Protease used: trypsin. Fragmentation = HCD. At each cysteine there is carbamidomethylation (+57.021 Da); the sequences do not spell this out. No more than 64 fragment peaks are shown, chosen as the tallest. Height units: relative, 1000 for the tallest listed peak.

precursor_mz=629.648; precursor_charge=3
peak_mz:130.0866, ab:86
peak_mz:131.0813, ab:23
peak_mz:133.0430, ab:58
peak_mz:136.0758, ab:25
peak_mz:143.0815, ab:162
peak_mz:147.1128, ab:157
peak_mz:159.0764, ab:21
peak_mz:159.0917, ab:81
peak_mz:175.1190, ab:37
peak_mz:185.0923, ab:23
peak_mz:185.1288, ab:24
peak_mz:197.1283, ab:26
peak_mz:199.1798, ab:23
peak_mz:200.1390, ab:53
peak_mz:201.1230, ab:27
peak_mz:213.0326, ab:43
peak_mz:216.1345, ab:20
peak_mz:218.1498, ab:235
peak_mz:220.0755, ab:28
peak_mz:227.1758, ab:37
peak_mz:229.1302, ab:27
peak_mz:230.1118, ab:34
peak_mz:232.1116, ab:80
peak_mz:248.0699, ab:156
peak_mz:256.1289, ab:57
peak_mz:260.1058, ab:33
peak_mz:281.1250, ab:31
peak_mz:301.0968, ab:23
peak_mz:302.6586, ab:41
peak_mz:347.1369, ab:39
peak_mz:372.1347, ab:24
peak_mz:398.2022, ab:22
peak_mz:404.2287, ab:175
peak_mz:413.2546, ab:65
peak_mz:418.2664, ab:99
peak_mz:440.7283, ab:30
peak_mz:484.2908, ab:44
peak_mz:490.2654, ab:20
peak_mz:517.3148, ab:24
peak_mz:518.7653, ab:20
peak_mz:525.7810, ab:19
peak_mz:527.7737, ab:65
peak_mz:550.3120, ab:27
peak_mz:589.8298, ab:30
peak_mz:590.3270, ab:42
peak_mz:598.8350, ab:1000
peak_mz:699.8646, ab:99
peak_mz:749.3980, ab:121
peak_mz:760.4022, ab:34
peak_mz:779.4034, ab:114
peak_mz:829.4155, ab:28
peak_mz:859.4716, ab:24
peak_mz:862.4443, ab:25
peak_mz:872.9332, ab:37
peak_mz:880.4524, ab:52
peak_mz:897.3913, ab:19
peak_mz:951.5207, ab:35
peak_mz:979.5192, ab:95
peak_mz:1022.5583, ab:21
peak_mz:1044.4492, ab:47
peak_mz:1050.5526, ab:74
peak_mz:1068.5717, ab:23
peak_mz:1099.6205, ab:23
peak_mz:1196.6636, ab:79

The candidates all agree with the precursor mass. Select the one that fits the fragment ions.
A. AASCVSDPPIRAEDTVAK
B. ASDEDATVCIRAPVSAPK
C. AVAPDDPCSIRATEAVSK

Final answer: A, AASCVSDPPIRAEDTVAK.

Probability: 99%
Annotation: 130.0866 y1-17, 131.0813 int. AS-28, 133.0430 Imm-C(cam), 143.0815 b2, 147.1128 y1, 159.0764 int. AS, 200.1390 y2-18, 201.1230 y2-17, 218.1498 y2, 220.0755 int. SC-28, 230.1118 b3, 232.1116 int. CV-28, 248.0699 int. SC, 260.1058 int. CV, 347.1369 int. SCV, 372.1347 b4-18, 418.2664 y4, 550.3120 y10(2+), 589.8298 y11-18(2+), 590.3270 y11-17(2+), 598.8350 y11(2+), 699.8646 y13(2+), 749.3980 y14(2+), 829.4155 y15(2+), 872.9332 y16(2+), 1099.6205 y10, 1196.6636 y11